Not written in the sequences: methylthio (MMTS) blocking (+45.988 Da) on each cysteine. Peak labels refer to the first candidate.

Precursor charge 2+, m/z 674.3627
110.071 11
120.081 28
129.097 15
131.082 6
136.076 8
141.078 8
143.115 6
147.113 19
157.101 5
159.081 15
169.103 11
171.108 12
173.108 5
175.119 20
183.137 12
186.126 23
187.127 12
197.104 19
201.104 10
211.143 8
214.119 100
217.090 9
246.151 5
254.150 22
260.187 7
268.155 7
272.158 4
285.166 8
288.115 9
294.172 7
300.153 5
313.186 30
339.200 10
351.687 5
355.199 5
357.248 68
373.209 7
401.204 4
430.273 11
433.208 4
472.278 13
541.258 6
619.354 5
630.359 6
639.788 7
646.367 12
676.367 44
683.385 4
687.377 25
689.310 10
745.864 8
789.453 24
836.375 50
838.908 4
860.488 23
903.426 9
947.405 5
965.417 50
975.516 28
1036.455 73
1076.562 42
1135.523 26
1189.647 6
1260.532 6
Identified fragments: [(120.081, "imm(F)"), (131.082, "a2"), (147.113, "y1"), (254.150, "b3-H2O"), (272.158, "b3"), (300.153, "DAL internal"), (355.199, "b4-H2O"), (357.248, "y3"), (373.209, "b4"), (401.204, "ITDA internal"), (433.208, "LGFD internal"), (472.278, "y4"), (541.258, "b6-H2O"), (676.367, "y6"), (789.453, "y7"), (860.488, "y8"), (975.516, "y9"), (1076.562, "y10"), (1189.647, "y11")]
Putative peptide: GTITDALGFDPLK [firm, 99%]
Modifications: none
Elemental formula: C61H98N14O20
Calculated mass: 1346.7082 Da
Mass error: +2.0 ppm
Bond coverage: 9 of 12
Measured neutral mass: 1346.711 Da
Likely co-fragmented peptide: VNVAECGAEALAR [z=2] - y1 175.119, b2 214.119, b3 313.186, y6 630.359, y7 687.377, y8 836.375, y9 965.417, y10 1036.455, y11 1135.523

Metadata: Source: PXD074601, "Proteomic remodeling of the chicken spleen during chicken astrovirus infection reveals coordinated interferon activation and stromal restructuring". Sample source (organism): Gallus gallus. Sample details: strain: specific-pathogen-free White Leghorn; material: spleen; time: 4 days post-infection. Cleaved with trypsin. Spectra from Q Exactive.